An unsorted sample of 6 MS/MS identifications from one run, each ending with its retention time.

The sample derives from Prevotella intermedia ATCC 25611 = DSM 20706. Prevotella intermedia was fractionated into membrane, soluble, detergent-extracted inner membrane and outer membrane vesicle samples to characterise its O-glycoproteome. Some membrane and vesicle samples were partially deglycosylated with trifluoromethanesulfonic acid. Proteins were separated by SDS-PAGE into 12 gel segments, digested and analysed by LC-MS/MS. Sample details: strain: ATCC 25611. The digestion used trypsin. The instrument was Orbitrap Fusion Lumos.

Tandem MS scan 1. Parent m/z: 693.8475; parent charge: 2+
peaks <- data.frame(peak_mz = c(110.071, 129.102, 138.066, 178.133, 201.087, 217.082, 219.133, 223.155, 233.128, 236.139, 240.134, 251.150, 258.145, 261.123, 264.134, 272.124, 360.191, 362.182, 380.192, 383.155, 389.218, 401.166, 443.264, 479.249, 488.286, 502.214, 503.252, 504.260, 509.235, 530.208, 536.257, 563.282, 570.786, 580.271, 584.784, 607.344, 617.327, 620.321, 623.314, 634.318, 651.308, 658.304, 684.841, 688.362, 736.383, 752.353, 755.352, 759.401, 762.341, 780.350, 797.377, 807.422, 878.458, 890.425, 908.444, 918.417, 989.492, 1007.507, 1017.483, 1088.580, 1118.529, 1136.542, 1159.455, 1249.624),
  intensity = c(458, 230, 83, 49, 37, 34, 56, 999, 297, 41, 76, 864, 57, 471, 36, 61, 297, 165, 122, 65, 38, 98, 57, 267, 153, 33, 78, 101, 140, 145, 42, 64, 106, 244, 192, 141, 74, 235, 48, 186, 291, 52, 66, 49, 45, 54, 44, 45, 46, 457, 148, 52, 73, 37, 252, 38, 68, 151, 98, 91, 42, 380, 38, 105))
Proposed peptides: {"HIEEAAEKPYVT": 0.99}
Fragment matches: imm. H at 110.071 | internal-EA at 201.087 | y2 at 219.133 | a2 at 223.155 | internal-PY-CO at 233.128 | internal-EK-H2O at 240.134 | b2 at 251.150 | internal-EK at 258.145 | internal-PY at 261.123 | internal-EAA at 272.124 | internal-PYV at 360.191 | b3-H2O at 362.182 | b3 at 380.192 | internal-KPY at 389.218 | internal-EEAA at 401.166 | y4 at 479.249 | internal-KPYV at 488.286 | b9++ at 503.252 | y9++ at 504.260 | b4 at 509.235 | b5 at 580.271 | b10++ at 584.784 | y5 at 607.344 | a6 at 623.314 | b11++ at 634.318 | b6 at 651.308 | parent-H2O++ at 684.841 | y6 at 736.383 | a7 at 752.353 | b7-H2O at 762.341 | b7 at 780.350 | y7 at 807.422 | y8 at 878.458 | b8 at 908.444 | y9-H2O at 989.492 | y9 at 1007.507 | y10-H2O at 1118.529 | y10 at 1136.542 | y11 at 1249.624
Retention time: 25.5 min

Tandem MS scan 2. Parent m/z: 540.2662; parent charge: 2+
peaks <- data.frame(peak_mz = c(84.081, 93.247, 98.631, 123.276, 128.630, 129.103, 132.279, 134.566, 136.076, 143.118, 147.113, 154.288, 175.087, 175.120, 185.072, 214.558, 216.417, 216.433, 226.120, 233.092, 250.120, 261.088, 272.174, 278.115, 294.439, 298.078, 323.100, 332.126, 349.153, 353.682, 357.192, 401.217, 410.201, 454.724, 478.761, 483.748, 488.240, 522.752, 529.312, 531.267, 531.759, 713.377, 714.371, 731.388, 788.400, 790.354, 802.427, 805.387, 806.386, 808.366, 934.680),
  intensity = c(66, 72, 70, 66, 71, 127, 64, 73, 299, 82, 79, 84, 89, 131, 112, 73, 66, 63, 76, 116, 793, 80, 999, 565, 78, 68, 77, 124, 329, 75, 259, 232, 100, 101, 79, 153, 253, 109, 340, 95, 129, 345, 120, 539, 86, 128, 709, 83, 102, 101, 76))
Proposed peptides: {"NYAW[+15.9949]KEPR": 0.90}
Fragment matches: imm. K-NH3 at 84.081 | imm. Y at 136.076 | y1 at 175.120 | a2 at 250.120 | b2-NH3 at 261.088 | y2 at 272.174 | b2 at 278.115 | b3-NH3 at 332.126 | b3 at 349.153 | y5-H2O++ at 357.192 | y3 at 401.217 | y4 at 529.312 | parent-H2O++ at 531.267 | parent-NH3++ at 531.759 | y5-H2O at 713.377 | y5 at 731.388 | b6-H2O at 790.354 | y6 at 802.427 | b6 at 808.366
Retention time: 19.0 min

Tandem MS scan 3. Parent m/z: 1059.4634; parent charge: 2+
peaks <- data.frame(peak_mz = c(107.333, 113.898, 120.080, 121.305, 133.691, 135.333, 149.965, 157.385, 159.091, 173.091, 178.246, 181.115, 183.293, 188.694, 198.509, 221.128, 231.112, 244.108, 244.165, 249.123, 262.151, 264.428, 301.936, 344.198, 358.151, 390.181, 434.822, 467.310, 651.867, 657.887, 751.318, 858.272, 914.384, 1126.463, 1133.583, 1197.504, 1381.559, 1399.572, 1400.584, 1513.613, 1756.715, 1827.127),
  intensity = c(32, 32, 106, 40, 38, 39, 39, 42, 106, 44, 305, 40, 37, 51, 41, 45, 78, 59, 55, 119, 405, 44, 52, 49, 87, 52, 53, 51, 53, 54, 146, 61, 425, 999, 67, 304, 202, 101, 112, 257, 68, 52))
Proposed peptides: {"FTIGWNW[+15.9949]APDYGTSEDSR": 0.90}
Fragment matches: imm. F at 120.080 | imm. W at 159.091 | a2 at 221.128 | b2-H2O at 231.112 | internal-GW at 244.108 | b2 at 249.123 | y2 at 262.151 | b3-H2O at 344.198 | internal-GWN at 358.151 | y7 at 751.318 | y8 at 914.384 | y10 at 1126.463 | y11 at 1197.504 | y12-H2O at 1381.559 | y12 at 1399.572 | y12 isotope at 1400.584 | y13 at 1513.613 | y15 at 1756.715
Retention time: 50.4 min

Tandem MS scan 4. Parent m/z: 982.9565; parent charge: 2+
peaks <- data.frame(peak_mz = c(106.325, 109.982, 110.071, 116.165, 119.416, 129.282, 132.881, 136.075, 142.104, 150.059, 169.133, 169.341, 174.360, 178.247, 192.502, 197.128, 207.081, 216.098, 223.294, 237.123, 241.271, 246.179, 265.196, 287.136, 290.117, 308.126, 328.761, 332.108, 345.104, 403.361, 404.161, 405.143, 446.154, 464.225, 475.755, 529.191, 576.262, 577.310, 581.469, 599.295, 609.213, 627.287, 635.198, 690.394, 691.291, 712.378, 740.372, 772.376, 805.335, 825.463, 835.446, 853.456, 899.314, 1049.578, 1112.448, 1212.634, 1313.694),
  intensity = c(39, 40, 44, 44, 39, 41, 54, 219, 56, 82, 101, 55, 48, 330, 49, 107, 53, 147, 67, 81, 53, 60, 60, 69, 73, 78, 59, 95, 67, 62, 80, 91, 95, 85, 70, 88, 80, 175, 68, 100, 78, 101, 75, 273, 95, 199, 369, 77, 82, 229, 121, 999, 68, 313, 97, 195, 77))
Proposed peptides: {"YPQTHLLPVYTDDNTGM": 0.99}
Fragment matches: imm. H at 110.071 | imm. Y at 136.075 | y1 at 150.059 | internal-PV-CO at 169.133 | internal-PV at 197.128 | y2 at 207.081 | internal-NT at 216.098 | y3-H2O at 290.117 | y3 at 308.126 | internal-TDD at 332.108 | internal-DDN at 345.104 | y4-H2O at 404.161 | y4-NH3 at 405.143 | internal-TDDN at 446.154 | internal-PQTH at 464.225 | b8++ at 475.755 | internal-PVYTD at 576.262 | internal-PQTHL at 577.310 | a5 at 599.295 | b5 at 627.287 | y6-NH3 at 635.198 | internal-PQTHLL at 690.394 | internal-PVYTDD at 691.291 | a6 at 712.378 | b6 at 740.372 | b13++ at 772.376 | a7 at 825.463 | b7-H2O at 835.446 | b7 at 853.456 | y8-NH3 at 899.314 | b9 at 1049.578 | y10 at 1112.448 | b10 at 1212.634 | b11 at 1313.694
Retention time: 45.5 min

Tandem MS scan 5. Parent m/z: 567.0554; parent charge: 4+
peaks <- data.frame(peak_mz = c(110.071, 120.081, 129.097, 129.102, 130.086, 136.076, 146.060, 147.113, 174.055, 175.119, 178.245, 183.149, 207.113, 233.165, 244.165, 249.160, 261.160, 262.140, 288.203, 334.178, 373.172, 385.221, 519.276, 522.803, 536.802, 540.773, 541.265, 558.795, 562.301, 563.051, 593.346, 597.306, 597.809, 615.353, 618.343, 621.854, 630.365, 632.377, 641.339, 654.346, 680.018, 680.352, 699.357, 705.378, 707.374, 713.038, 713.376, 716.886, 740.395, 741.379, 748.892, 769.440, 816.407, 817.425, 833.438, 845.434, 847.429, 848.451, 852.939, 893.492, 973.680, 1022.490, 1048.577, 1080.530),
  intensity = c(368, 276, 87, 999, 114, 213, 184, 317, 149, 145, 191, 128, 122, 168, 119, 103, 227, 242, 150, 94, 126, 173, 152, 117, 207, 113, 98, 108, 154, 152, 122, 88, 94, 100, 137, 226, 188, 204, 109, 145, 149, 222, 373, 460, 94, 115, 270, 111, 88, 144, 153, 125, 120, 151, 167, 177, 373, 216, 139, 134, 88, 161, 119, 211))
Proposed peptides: {"KVSFVAHVGFLGW[+3.9949]QSVKEDK": 0.90}
Fragment matches: imm. H at 110.071 | imm. F at 120.081 | y1-H2O at 129.102 | y1-NH3 at 130.086 | y1 at 147.113 | internal-FL-CO at 233.165 | internal-FL at 261.160 | y2 at 262.140 | internal-VSF at 334.178 | y3-H2O at 373.172 | b7++ at 385.221 | y4 at 519.276 | b10++ at 536.802 | y9++ at 540.773 | b11++ at 593.346 | y10++ at 597.306 | y10++ isotope at 597.809 | b6-NH3 at 615.353 | y5 at 618.343 | b12++ at 621.854 | b6 at 632.377 | y18+++ at 680.018 | y18+++ isotope at 680.352 | y12++ at 699.357 | y6 at 705.378 | y19+++ at 713.038 | y19+++ isotope at 713.376 | b13++ at 716.886 | y13++ at 748.892 | b7 at 769.440 | y7-NH3 at 816.407 | y14++ at 817.425 | y7 at 833.438 | y15++ at 852.939 | y9 at 1080.530
Retention time: 36.7 min

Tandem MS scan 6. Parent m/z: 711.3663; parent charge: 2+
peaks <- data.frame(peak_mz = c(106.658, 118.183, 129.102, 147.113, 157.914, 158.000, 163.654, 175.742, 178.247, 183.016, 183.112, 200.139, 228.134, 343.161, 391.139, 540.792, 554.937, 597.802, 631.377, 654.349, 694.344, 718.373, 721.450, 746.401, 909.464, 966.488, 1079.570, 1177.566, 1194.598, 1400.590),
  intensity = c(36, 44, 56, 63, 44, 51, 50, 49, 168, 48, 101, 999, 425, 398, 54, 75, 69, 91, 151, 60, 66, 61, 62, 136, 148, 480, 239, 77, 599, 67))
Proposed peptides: {"NIDLGYN[+0.9840]NKLEK": 0.95}
Fragment matches: y1-H2O at 129.102 | y1 at 147.113 | a2 at 200.139 | b2 at 228.134 | b3 at 343.161 | y10++ at 597.802 | y5 at 631.377 | y11++ at 654.349 | y6 at 746.401 | y7 at 909.464 | y8 at 966.488 | y9 at 1079.570 | y10-NH3 at 1177.566 | y10 at 1194.598
Retention time: 31.4 min